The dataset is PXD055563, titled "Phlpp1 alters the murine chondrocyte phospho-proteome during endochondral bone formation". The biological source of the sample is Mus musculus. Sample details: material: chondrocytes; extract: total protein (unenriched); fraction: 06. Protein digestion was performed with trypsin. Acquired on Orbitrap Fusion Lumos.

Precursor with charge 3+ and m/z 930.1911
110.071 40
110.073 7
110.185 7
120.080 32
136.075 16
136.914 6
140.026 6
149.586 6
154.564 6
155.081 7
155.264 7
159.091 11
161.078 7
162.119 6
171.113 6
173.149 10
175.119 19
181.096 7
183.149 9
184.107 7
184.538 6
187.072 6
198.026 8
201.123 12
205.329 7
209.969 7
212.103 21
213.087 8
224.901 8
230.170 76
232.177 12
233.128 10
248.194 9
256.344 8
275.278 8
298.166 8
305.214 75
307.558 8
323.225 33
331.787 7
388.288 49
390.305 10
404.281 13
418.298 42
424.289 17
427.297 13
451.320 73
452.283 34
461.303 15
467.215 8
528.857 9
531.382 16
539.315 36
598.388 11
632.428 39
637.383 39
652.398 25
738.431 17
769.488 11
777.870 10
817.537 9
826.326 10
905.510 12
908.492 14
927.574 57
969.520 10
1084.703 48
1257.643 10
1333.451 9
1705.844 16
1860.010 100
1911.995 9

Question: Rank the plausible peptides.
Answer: [TMTpro]-FSLK[TMTpro]PYTSFEELTGEK[TMTpro] - 0.99

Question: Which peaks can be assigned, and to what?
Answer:
mz,ion
120.080,F immonium
136.075,Y immonium
305.214,intact tag
424.289,a1
451.320,y1
452.283,b1
539.315,b2
637.383,y3
652.398,b3
738.431,y4
969.520,b11++
1084.703,b4

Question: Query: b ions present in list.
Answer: b1, b2, b3, b4 and b11.

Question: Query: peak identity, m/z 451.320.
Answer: mz=451.320; ion=y1; description=the last residue (K), charge 1+

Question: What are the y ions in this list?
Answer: y1, y3 and y4.